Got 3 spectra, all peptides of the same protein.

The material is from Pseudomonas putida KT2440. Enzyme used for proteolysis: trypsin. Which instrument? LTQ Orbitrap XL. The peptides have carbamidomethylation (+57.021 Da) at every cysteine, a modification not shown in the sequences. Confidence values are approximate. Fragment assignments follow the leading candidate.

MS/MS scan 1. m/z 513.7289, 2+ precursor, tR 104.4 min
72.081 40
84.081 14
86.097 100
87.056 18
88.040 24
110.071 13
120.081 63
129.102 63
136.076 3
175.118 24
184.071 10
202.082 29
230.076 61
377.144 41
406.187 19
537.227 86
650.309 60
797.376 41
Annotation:
mz,ion
175.118,y1
406.187,y3
537.227,y4
650.309,y5
797.376,y6
230.076,b2
377.144,b3
87.056,a1
202.082,a2
86.097,imm(L/I)
88.040,imm(D)
120.081,imm(F)
Proposed sequence: NDFIMCAR [0.99]

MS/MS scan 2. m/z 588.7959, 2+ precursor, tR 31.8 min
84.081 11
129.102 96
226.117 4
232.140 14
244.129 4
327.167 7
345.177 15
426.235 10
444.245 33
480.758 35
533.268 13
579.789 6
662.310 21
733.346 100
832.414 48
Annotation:
mz,ion
232.140,y2
533.268,y5
662.310,y6
733.346,y7
832.414,y8
480.758,y9^2+
345.177,b3
444.245,b4
327.167,b3-H2O
426.235,b4-H2O
579.789,prec-H2O^2+
244.129,DK internal
84.081,imm(K-NH3)
Proposed sequence: TDKVAETAEGR [0.99]

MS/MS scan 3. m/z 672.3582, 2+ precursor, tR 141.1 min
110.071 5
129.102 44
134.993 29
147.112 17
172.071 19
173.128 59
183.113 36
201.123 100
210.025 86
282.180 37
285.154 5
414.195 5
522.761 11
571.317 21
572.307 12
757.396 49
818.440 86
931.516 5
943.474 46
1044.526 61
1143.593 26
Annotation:
mz,ion
147.112,y1
571.317,y5
757.396,y6
943.474,y7
1044.526,y8
522.761,y8^2+
1143.593,y9
572.307,y9^2+
201.123,b2
129.102,y1-H2O
183.113,b2-H2O
282.180,b3-H2O
173.128,a2
110.071,imm(H)
Proposed sequence: VTVTWWSHSIK [0.99]
Looks chimeric with: GNLEIPLGSGPYK (2+), giving b2 172.071, b3 285.154, b4 414.195, y8 818.440, y9 931.516

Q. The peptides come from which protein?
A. Pterin-4-alpha-carbinolamine dehydratase (phhB, Q88EH2).

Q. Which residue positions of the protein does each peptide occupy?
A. VTVTWWSHSIK (84-94), NDFIMCAR (99-106), TDKVAETAEGR (107-117).

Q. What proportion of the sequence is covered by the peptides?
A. The protein has 118 residues and they cover 30 of them (25%).